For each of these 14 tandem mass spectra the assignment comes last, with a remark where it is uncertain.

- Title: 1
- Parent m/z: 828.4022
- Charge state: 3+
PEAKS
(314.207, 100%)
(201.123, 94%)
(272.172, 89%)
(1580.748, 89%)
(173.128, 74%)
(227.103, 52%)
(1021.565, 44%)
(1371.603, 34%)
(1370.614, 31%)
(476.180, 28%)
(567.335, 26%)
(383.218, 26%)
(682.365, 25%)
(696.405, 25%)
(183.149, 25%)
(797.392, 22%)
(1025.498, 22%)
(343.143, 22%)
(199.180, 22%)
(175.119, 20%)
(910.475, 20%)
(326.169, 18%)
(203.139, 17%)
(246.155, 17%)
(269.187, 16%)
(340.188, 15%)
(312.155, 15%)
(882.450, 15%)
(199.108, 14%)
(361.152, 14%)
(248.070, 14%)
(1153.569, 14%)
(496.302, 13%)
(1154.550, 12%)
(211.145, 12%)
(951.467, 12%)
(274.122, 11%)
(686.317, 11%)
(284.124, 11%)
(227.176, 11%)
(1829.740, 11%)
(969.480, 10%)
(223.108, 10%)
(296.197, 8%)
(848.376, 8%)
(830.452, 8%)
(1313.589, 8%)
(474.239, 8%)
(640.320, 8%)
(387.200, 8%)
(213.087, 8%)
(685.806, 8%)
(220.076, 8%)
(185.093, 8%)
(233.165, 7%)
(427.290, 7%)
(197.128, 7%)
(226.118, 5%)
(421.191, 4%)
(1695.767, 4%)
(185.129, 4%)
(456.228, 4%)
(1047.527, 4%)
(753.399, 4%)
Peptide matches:
1. SLLIC[Carbamidomethyl]SIDPIGC[Carbamidomethyl]QDIDDALHAR as its M+1 isotope - 0.60
2. something unlisted - 0.40
Peak assignments:
a2 173.128
y1 175.119
internal PI-CO 183.149
internal DP-CO 185.093
internal AL 185.129
internal LL-CO 199.180
b2 201.123
internal PI 211.145
internal DP 213.087
internal C[Carbamidomethyl]S-CO 220.076
internal LL 227.176
y2 246.155
internal C[Carbamidomethyl]S 248.070
internal IC[Carbamidomethyl] 274.122
b3-H2O 296.197
b3 314.207
internal IDP 326.169
internal IC[Carbamidomethyl]S-H2O 343.143
internal IC[Carbamidomethyl]S 361.152
y3 383.218
b4 427.290
internal LIC[Carbamidomethyl]S 474.239
internal C[Carbamidomethyl]SID 476.180
y4 496.302
y5 567.335
y6 682.365
y12 2+ 685.806
y7 797.392
y8 910.475
y9 1025.498
y10 1153.569
b21 2+ 1154.550
y11 1313.589
y12 1370.614
y14 1580.748
y15 1695.767

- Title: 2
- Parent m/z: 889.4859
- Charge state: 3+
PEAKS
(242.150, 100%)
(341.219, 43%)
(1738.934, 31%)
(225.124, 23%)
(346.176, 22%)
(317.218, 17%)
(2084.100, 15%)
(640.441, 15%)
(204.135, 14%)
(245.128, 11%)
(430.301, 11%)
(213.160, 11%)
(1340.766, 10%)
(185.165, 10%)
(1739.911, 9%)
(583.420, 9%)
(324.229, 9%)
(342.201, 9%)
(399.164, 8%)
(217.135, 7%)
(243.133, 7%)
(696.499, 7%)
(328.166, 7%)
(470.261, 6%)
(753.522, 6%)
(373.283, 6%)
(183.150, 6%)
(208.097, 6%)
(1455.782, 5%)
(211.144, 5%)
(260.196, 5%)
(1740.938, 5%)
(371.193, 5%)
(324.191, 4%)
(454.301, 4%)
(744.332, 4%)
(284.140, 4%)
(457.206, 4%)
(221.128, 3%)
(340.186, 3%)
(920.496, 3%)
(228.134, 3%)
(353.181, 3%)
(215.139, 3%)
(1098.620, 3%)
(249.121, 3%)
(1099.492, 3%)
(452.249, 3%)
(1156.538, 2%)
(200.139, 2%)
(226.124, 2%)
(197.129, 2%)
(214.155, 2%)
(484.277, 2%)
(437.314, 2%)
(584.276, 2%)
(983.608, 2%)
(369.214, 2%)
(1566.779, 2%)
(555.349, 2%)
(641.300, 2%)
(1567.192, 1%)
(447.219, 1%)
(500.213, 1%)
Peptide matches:
1. LQVLEPFTPWDGK[Carbamidomethyl]DATDLPILIK - 0.50
2. LQVLEPFTPWDGKDATDLPILIK[Carbamidomethyl] - 0.20
3. something unlisted - 0.30
The doubt is over which residue is modified.
Peak assignments under the best match:
internal LP-CO 183.150
internal VL-CO 185.165
internal QV-CO 200.139
internal LP 211.144
internal VL 213.160
a2 214.155
internal LE-CO 215.139
internal PF-CO 217.135
internal FT-CO 221.128
b2-NH3 225.124
internal QV 228.134
b2 242.150
internal LE 243.133
internal PF 245.128
internal FT 249.121
y2 260.196
internal PW 284.140
b3-NH3 324.191
internal LPI 324.229
internal PFT-H2O 328.166
internal LEP 340.186
b3 341.219
internal VLE 342.201
internal PFT 346.176
y3 373.283
internal PWD 399.164
internal LPIL 437.314
b4 454.301
internal QVLE 470.261
internal TPWD 500.213
y5 583.420
internal PWDGK[Carbamidomethyl] 641.300
y6 696.499
internal PFTPWD 744.332
y16 2+ 920.496
y9 983.608
y12 1340.766
y13 1455.782
y15 1738.934
y18 2084.100

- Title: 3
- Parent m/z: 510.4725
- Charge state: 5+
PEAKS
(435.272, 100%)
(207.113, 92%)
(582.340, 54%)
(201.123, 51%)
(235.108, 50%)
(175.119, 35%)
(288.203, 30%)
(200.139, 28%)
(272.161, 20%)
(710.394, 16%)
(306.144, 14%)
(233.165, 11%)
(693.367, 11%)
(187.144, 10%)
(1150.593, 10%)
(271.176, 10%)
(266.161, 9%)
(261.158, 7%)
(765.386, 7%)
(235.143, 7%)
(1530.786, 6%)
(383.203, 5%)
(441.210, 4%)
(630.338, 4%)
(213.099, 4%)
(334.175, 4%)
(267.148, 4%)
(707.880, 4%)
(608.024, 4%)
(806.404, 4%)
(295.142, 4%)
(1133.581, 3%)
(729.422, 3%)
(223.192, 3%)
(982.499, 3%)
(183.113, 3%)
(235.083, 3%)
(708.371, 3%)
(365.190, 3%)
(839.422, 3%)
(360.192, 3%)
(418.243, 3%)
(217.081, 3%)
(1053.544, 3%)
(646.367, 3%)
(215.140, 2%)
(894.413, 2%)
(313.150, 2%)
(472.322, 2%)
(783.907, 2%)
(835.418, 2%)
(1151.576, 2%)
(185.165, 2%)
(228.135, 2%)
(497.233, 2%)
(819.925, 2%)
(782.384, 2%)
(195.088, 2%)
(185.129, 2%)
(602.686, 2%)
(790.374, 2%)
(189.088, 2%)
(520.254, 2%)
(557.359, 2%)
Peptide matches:
1. SLAYAYVINHHKPAGSQQFFIR as its M+1 isotope - 0.98
Calculated monoisotopic mass: 2546.3183 Da
Bonds covered: 11 of 21
Peak assignments:
y1 175.119
b2-H2O 183.113
internal LA 185.129
internal IN-CO 200.139
b2 201.123
internal AY-CO 207.113
internal IN 228.135
internal FI-CO 233.165
internal AY 235.108
internal FI 261.158
internal HK 266.161
internal FF-CO 267.148
y2-NH3 271.176
b3 272.161
y2 288.203
internal FF 295.142
internal AYA 306.144
internal PAGS 313.150
internal AYV 334.175
internal INH 365.190
y3-NH3 418.243
y3 435.272
internal PAGSQ 441.210
y4 582.340
y5-NH3 693.367
y12 2+ 708.371
y5 710.394
y8 982.499
y9 1053.544
y10-NH3 1133.581
y10 1150.593

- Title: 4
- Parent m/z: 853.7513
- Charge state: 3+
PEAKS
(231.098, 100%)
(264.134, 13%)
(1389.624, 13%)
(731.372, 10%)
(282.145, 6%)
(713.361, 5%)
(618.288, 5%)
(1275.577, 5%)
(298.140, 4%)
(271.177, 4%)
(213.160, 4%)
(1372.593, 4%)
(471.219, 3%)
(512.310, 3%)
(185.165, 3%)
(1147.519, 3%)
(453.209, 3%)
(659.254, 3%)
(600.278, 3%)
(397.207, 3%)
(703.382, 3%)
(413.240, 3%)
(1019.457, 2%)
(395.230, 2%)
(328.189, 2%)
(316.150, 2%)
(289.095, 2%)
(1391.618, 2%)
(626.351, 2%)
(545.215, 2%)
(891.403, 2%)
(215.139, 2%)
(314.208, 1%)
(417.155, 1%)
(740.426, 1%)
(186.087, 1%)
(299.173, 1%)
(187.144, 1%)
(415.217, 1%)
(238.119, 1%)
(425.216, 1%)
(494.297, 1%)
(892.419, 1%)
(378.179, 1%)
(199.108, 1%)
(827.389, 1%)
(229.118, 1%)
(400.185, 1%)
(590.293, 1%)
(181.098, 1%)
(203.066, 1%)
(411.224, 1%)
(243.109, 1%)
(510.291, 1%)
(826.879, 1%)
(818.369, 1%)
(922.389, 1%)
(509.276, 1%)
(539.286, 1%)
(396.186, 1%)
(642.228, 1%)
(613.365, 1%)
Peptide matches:
1. AGGLGDFIC[Carbamidomethyl]QQQNPTTIVIDSLPD - 0.90
Calculated monoisotopic mass: 2558.2323 Da
Mass error: -0.1 ppm
Bonds covered: 11 of 23
Peak assignments:
internal PT-H2O 181.098
internal IV-CO 185.165
b3 186.087
internal TI-CO 187.144
internal PT 199.108
internal DS 203.066
internal IV 213.160
internal TI 215.139
internal ID 229.118
y2 231.098
internal QN 243.109
a4 271.177
internal C[Carbamidomethyl]Q 289.095
internal IDS-H2O 298.140
b4 299.173
internal TIV 314.208
internal IDS 316.150
internal VID 328.189
internal PTTI 413.240
internal VIDS 415.217
internal C[Carbamidomethyl]QQ 417.155
b6-H2O 453.209
b6 471.219
internal PTTIV 512.310
internal C[Carbamidomethyl]QQQ 545.215
a7 590.293
b7-H2O 600.278
b7 618.288
a8 703.382
b8-H2O 713.361
b8 731.372
b9 891.403
b10 1019.457
b11 1147.519
b12 1275.577
b13-NH3 1372.593
b13 1389.624

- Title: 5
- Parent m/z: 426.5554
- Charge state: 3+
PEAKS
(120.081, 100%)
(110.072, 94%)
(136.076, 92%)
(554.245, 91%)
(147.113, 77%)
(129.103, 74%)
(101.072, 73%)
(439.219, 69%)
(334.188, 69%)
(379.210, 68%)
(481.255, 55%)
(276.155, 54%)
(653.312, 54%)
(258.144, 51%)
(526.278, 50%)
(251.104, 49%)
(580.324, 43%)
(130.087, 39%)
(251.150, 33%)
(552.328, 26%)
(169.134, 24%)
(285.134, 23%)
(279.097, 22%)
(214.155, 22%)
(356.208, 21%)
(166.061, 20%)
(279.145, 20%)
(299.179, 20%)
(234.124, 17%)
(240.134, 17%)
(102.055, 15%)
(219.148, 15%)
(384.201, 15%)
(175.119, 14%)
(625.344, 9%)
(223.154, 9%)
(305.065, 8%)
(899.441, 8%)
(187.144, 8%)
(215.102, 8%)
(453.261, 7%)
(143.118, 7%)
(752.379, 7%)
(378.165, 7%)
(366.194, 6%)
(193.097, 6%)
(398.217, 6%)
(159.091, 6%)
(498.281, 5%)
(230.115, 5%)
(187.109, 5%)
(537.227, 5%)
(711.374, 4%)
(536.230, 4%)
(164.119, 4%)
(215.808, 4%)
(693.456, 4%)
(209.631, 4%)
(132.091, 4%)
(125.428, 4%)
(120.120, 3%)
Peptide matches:
1. [Carbamidomethyl]-AIHFVVDYEK - 0.65
2. AIH[Carbamidomethyl]FVVDYEK - 0.10
3. something unlisted - 0.25
The doubt is over which residue is modified.
Peak assignments under the best match:
a1 101.072
E immonium 102.055
H immonium 110.072
F immonium 120.081
y1-H2O 129.103
y1-NH3 130.087
Y immonium 136.076
y1 147.113
internal VD-CO 187.109
a2 214.155
internal VD 215.102
internal IH-CO 223.154
internal DY-CO 251.104
internal IH 251.150
y2-H2O 258.144
y2 276.155
internal DY 279.097
internal HF 285.134
internal VDY 378.165
b3 379.210
internal HFV 384.201
internal IHF 398.217
y3 439.219
a4 498.281
b4 526.278
y4-H2O 536.230
y4 554.245
b5 625.344
y5 653.312
y6 752.379
y7 899.441

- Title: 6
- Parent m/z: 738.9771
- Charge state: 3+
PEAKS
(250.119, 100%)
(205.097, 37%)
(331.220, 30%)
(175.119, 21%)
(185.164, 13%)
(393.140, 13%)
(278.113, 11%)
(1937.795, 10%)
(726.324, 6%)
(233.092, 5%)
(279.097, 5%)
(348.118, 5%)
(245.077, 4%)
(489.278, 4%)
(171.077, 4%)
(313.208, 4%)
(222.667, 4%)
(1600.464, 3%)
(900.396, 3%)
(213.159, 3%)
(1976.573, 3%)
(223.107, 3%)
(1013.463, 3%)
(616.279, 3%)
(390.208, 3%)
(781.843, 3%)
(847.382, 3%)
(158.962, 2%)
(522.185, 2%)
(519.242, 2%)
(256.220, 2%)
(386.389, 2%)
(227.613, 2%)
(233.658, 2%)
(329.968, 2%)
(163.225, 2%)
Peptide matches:
1. [Carbamidomethyl]-GYDENQGYGHNQGYEDRR - 0.40
2. something unlisted - 0.60
Peak assignments:
y1 175.119
internal DE 245.077
a2 250.119
b2 278.113
internal YD 279.097
y2-H2O 313.208
y2 331.220
b3 393.140
y8 2+ 519.242
b4 522.185
y10 2+ 616.279
y12 2+ 726.324
y13-NH3 2+ 781.843
y14 2+ 847.382
y16 1937.795

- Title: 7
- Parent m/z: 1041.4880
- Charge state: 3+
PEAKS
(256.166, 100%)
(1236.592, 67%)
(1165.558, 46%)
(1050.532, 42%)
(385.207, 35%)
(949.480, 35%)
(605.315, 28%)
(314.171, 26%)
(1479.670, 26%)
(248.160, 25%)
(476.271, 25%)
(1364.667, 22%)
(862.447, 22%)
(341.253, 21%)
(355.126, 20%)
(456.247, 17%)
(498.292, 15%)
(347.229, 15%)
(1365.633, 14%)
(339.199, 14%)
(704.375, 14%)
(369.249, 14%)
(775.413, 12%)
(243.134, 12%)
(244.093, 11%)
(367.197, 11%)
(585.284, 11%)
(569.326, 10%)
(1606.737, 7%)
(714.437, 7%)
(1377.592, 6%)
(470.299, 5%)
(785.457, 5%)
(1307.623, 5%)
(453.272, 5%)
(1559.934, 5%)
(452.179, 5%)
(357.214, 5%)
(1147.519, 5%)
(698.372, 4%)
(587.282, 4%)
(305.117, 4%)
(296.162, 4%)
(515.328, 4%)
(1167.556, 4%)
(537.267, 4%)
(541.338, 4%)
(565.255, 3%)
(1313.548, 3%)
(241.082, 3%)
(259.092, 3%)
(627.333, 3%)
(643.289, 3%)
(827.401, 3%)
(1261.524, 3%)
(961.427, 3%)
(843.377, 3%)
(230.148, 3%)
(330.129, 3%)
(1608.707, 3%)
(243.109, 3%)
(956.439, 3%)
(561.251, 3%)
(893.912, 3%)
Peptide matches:
1. IAALEAEEETDKTNGAN[Deamidated]GAADTSSAVEEVTK - 0.65
2. IAALEAEEETDKTN[Deamidated]GANGAADTSSAVEEVTK - 0.25
Peak assignments under the best match:
y2-H2O 230.148
internal EE-H2O 241.082
internal NGA 243.109
internal LE 243.134
internal GAN[Deamidated] 244.093
y2 248.160
b3 256.166
internal EE 259.092
internal ALE-H2O 296.162
internal ALE 314.171
internal EAE 330.129
a4 341.253
y3 347.229
b4 369.249
internal AALE 385.207
a5 470.299
y4 476.271
b5 498.292
b6 569.326
y5 605.315
b7 698.372
y6 704.375
y7 775.413
b8 827.401
y8 862.447
y9 949.480
b9 956.439
y10 1050.532
y11 1165.558
y12 1236.592
y13 1307.623
y14 1364.667
y27 2+ 1377.592
y15 1479.670

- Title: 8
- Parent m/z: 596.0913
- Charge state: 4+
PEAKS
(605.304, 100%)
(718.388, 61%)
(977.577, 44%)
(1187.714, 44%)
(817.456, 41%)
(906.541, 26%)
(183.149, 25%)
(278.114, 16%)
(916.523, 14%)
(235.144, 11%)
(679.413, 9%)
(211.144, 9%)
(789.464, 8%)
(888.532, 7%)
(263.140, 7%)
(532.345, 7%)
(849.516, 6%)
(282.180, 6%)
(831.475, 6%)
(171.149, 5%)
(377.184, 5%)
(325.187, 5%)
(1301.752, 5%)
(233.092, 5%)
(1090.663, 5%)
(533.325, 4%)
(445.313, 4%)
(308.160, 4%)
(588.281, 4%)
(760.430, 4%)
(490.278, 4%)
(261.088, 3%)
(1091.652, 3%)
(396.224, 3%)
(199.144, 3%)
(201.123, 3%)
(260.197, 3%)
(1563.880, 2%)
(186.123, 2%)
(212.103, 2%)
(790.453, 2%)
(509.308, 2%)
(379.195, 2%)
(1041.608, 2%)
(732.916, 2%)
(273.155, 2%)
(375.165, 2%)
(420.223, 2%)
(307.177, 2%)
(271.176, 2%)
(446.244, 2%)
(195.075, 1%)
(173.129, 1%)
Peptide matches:
1. RYGLDIVVYNPIAGGLFSGKIK as its M+1 isotope - 0.99
Calculated monoisotopic mass: 2379.3315 Da
Bonds covered: 15 of 21
Peak assignments:
internal VV-CO 171.149
internal PI-CO 183.149
internal GK 186.123
internal VV 199.144
internal PI 211.144
internal NP 212.103
internal VY-CO 235.144
y2 260.197
internal VY 263.140
internal SGK 273.155
internal YN 278.114
internal PIA 282.180
internal NPI 325.187
internal YNP 375.165
internal VYN 377.184
internal NPIA 396.224
internal FSGK 420.223
y4 445.313
b4 490.278
internal PIAGGL 509.308
y5 532.345
b5-NH3 588.281
b5 605.304
y6 679.413
b6 718.388
y14 2+ 732.916
a7 789.464
b7 817.456
y8 849.516
y17 2+ 888.532
y9 906.541
b8 916.523
y10 977.577
y11 1090.663
y12 1187.714
y13 1301.752
y15 1563.880

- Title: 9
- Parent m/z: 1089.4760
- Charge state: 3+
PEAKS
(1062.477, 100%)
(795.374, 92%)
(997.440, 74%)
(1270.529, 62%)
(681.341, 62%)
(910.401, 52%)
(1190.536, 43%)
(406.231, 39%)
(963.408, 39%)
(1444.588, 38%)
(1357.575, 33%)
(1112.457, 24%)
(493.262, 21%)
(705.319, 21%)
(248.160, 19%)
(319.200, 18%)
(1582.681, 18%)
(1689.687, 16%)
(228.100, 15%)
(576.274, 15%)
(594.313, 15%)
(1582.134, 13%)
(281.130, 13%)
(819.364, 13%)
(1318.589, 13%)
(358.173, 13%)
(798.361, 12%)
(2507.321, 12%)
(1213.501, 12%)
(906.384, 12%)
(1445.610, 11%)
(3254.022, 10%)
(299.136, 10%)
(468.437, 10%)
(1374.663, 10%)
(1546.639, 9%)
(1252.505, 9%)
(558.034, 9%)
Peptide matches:
1. KGGDFAENSGVQAGSTAGSTSSGTDSN[Deamidated]NSTSSATK - 0.90
2. KGGDFAENSGVQAGSTAGSTSSGTDSNN[Deamidated]STSSATK - 0.10
The doubt is over which residue is modified.
Calculated monoisotopic mass: 3265.4091 Da
Mass error: -0.9 ppm
Bonds covered: 24 of 34
Peak assignments under the best match:
y2 248.160
y3 319.200
b4 358.173
y4 406.231
y5 493.262
b6 576.274
y6 594.313
y7 681.341
b7 705.319
y8 795.374
b8 819.364
b9 906.384
y9 910.401
b10 963.408
y10 997.440
b11 1062.477
y11 1112.457
b12 1190.536
y12 1213.501
y13-H2O 1252.505
y13 1270.529
b14 1318.589
y14 1357.575
y15 1444.588
y18 1689.687

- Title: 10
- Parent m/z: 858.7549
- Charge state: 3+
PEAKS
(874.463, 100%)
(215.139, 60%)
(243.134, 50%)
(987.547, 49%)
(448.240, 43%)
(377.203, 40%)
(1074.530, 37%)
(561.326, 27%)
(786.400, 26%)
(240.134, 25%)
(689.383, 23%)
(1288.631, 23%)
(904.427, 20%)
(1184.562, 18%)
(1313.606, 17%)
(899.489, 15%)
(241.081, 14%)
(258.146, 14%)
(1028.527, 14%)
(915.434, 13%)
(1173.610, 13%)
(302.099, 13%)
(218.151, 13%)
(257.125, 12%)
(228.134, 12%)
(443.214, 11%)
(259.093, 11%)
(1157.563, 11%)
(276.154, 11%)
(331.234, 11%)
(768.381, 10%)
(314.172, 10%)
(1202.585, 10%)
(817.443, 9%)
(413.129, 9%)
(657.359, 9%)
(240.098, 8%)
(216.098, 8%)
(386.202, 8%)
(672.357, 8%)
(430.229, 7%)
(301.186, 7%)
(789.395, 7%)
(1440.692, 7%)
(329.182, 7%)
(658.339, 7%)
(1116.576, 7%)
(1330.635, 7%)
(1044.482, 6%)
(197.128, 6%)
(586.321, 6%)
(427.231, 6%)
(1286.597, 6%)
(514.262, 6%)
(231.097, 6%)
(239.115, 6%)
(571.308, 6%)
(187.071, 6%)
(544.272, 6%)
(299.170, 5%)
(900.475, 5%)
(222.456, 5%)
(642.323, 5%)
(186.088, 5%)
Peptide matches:
1. LEAEKSQIEEEN[Deamidated]GELGQQLATEK - 0.85
2. something unlisted - 0.15
Calculated monoisotopic mass: 2573.2344 Da
Mass error: +3.3 ppm
Bonds covered: 19 of 22
Peak assignments:
internal GQ 186.088
internal GE 187.071
a2 215.139
internal SQ 216.098
internal TE 231.097
internal EE-H2O 241.081
b2 243.134
internal QQ 257.125
y2-H2O 258.146
internal EE 259.093
y2 276.154
internal LGQ 299.170
internal EN[Deamidated]G 302.099
b3 314.172
internal AEK 329.182
y3 377.203
internal LGQQ 427.231
y4-H2O 430.229
b4 443.214
y4 448.240
y5 561.326
b5 571.308
b6 658.339
y6-NH3 672.357
y6 689.383
b7-H2O 768.381
b7 786.400
y7 817.443
y8 874.463
b8 899.489
y9 987.547
b9 1028.527
b10 1157.563
y11 1173.610
y12 1288.631

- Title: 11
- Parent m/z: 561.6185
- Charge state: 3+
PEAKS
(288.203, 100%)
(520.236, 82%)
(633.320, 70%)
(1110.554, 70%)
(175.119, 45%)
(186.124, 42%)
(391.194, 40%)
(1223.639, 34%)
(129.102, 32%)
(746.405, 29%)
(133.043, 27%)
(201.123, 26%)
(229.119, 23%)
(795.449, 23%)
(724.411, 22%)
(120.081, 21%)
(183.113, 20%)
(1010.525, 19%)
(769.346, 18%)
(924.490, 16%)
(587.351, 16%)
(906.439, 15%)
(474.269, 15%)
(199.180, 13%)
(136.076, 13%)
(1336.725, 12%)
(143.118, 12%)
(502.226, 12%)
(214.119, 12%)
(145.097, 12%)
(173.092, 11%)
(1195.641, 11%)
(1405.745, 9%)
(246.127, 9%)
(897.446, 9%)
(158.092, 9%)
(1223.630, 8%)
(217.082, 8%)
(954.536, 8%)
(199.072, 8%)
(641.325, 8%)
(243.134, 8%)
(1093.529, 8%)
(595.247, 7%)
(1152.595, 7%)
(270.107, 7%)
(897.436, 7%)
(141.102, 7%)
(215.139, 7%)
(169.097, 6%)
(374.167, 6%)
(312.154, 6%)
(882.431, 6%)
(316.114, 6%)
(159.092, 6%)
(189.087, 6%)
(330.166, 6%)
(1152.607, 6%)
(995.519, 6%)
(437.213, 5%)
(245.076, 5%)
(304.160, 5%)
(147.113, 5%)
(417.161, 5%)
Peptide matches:
1. LDTAEDLEAHIADLR as its M+1 isotope - 0.99
Calculated monoisotopic mass: 1680.8319 Da
Bonds covered: 11 of 14
Peak assignments:
y1-NH3 158.092
y1 175.119
a2 201.123
b2 229.119
y2 288.203
b3-H2O 312.154
internal AED 316.114
b3 330.166
internal DTAE 417.161
internal HIAD 437.213
y4 474.269
y5 587.351
y11 2+ 641.325
y6 724.411
y7 795.449
y8 924.490
y10 1152.607

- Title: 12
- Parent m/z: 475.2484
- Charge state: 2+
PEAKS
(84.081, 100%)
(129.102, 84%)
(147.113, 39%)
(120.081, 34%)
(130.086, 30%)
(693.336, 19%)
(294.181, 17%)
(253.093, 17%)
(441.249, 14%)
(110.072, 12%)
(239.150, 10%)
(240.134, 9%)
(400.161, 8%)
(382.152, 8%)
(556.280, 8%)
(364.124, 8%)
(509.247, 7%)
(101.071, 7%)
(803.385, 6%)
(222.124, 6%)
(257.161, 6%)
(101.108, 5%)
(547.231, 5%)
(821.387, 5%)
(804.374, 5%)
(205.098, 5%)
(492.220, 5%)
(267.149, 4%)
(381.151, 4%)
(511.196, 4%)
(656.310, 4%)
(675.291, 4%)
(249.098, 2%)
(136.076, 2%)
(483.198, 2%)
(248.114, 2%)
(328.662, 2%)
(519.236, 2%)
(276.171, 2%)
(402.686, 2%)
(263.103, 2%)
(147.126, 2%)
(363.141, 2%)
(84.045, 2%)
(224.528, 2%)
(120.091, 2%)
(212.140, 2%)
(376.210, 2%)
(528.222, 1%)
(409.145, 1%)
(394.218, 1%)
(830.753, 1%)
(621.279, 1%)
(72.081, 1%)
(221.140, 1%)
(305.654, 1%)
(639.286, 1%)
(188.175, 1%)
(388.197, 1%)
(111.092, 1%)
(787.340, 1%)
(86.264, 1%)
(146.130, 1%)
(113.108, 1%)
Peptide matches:
1. KQHDFFK - 0.99
Calculated monoisotopic mass: 948.4818 Da
Mass error: +0.5 ppm
Bonds covered: 6 of 6
Peak assignments:
Q-NH3 immonium 84.045
K-NH3 immonium 84.081
Q immonium 101.071
a1 101.108
H immonium 110.072
F immonium 120.081
y1-H2O 129.102
y1-NH3 130.086
y1 147.113
b2-H2O 239.150
b2-NH3 240.134
internal HD 253.093
b2 257.161
internal DF 263.103
y2-H2O 276.171
y2 294.181
b5 2+ 328.662
b3-H2O 376.210
internal QHD 381.151
b3 394.218
internal HDF 400.161
y6-NH3 2+ 402.686
y3 441.249
b4-NH3 492.220
b4 509.247
internal QHDF 528.222
internal HDFF 547.231
y4 556.280
b5-NH3 639.286
b5 656.310
y5 693.336
b6 803.385
y6-NH3 804.374
y6 821.387

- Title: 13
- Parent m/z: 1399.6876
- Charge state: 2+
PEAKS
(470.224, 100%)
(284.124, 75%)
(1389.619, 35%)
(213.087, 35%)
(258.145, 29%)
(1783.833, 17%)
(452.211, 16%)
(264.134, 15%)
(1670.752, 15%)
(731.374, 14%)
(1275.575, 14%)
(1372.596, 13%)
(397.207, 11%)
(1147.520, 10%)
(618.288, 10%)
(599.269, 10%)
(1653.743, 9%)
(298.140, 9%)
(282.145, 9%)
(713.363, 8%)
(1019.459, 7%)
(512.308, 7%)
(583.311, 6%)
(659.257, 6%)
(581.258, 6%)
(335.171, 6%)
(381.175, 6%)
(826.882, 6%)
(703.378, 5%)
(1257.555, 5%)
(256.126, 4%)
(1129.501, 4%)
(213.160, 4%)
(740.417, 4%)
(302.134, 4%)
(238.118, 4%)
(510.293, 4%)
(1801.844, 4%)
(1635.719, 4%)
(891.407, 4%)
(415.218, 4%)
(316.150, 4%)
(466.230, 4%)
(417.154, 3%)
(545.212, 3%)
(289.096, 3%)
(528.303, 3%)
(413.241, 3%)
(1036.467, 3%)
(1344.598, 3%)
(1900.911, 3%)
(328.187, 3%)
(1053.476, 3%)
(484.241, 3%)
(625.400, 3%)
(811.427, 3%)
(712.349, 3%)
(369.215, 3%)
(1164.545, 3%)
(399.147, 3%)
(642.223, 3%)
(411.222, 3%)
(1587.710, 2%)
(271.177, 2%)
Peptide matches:
1. AGGLGDFIC[Carbamidomethyl]QQQNPTTIVIDSLPDAPA - 0.99
Calculated monoisotopic mass: 2797.3593 Da
Mass error: +0.5 ppm
Bonds covered: 13 of 26
Peak assignments:
internal PD 213.087
internal IV 213.160
y3 258.145
internal PDA 284.124
internal C[Carbamidomethyl]Q 289.096
internal IDS-H2O 298.140
internal IDS 316.150
internal VID 328.187
internal PDAP 381.175
internal LPDA 397.207
internal PTTI 413.241
internal VIDS 415.218
internal C[Carbamidomethyl]QQ 417.154
y5-H2O 452.211
y5 470.224
internal PTTIV 512.308
internal C[Carbamidomethyl]QQQ 545.212
y6 583.311
b7 618.288
a8 703.378
b8-H2O 713.363
b8 731.374
b9 891.407
b10 1019.459
b11-H2O 1129.501
b11 1147.520
b12-H2O 1257.555
b12 1275.575
b13-NH3 1372.596
b13 1389.619
b15 1587.710
b16-H2O 1670.752
b17-H2O 1783.833
b17 1801.844
b18 1900.911

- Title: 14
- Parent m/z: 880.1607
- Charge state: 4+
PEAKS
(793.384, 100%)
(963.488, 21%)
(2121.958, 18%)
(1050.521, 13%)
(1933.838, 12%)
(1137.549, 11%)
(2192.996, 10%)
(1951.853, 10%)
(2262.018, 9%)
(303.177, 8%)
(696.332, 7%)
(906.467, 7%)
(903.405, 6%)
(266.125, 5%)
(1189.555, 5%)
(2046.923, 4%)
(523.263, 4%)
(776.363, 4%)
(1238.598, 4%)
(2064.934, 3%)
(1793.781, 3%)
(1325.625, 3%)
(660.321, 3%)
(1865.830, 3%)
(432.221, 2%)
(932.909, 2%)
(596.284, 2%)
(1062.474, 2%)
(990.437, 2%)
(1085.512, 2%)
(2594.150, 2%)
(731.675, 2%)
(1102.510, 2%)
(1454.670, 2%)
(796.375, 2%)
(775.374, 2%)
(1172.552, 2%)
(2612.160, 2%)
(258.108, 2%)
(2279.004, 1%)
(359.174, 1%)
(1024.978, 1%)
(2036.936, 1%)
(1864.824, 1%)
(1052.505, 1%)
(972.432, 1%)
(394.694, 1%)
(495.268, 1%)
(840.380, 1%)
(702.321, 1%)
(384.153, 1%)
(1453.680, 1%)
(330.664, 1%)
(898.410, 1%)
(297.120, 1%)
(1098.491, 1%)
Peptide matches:
1. [Carbamidomethyl]-HASGLHGADSLSYTHSDASLGASTSSGLPTYEQR - 0.60
2. H[Carbamidomethyl]ASGLHGADSLSYTHSDASLGASTSSGLPTYEQR - 0.15
3. something unlisted - 0.25
The doubt is over which residue is modified.
Peak assignments under the best match:
internal EQ 258.108
b2 266.125
y2 303.177
b6 2+ 330.664
b7 2+ 359.174
b8 2+ 394.694
y3 432.221
a5 495.268
b5 523.263
b6 660.321
y5 696.332
b22 3+ 731.675
y6-H2O 775.374
y6-NH3 776.363
y6 793.384
b9 903.405
y7 906.467
b18 2+ 932.909
y8 963.488
b10-H2O 972.432
b10 990.437
y9 1050.521
b11-H2O 1085.512
y10 1137.549
b12-H2O 1172.552
y11 1238.598
y12 1325.625
y14 1453.680
b14 1454.670
b17 1793.781
b18 1864.824
b18 isotope 1865.830
b19-H2O 1933.838
b19 1951.853
a20 2036.936
b20-H2O 2046.923
b20 2064.934
b21 2121.958
b22 2192.996
b23-H2O 2262.018
b27-H2O 2594.150
b27 2612.160

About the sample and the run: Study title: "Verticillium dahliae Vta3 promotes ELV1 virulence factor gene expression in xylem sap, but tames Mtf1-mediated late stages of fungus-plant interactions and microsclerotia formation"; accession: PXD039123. The biological source of the sample is Verticillium dahliae JR2. Proteins were proteolysed with trypsin. Acquired on Q Exactive HF. Where isotope peaks gave a fragment's charge, it was converted to its singly charged m/z.